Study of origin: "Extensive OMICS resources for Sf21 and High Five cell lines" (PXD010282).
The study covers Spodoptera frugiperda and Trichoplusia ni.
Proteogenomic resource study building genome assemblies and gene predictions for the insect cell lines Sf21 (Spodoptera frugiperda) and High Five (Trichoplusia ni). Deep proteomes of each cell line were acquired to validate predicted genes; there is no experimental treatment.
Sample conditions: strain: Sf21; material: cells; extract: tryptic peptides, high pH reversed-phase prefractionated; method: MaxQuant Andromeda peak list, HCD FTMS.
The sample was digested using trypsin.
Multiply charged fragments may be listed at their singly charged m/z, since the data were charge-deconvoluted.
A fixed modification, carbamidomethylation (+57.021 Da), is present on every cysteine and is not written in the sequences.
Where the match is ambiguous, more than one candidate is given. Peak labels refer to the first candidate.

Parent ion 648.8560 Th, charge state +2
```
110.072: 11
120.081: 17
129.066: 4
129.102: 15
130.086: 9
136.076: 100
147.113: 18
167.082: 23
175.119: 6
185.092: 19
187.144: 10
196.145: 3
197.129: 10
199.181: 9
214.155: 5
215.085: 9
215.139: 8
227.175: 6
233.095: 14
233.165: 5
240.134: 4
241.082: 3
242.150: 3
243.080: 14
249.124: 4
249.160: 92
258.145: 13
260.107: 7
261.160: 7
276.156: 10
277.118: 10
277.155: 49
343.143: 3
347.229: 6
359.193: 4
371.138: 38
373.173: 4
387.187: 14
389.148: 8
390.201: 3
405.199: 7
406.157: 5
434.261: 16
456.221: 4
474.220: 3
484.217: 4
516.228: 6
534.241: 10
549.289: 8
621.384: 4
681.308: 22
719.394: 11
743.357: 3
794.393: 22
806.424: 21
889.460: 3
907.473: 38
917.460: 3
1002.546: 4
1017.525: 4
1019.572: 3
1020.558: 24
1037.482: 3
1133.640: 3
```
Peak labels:
mz,ion
147.113,y1
347.229,y3
434.261,y4
549.289,y5
719.394,y7
806.424,y8
907.473,y9
1020.558,y10
1133.640,y11
277.155,b2
129.102,y1-H2O
130.086,y1-NH3
889.460,y9-H2O
1002.546,y10-H2O
249.160,a2
187.144,internal LT-CO
197.129,internal LT-H2O
199.181,internal LL-CO
215.139,internal LT
227.175,internal LL
240.134,internal SGL-H2O
258.145,internal SGL
359.193,internal LTSG
373.173,internal SGLD
136.076,imm(Y)
Assignment: YLLTSGLDSSIK 0.99
Elemental formula: C58H97N13O20; Calculated mass: 1295.6973 Da; Precursor error: +0.1 ppm; Protein: Cleavage stimulation factor 50 kDa subunit (LOC118278537, A0A9R0E576); Taxon: Spodoptera frugiperda; Observed mass: 1295.697 Da; Residues the ladder does not order: G6-L7, S10-I11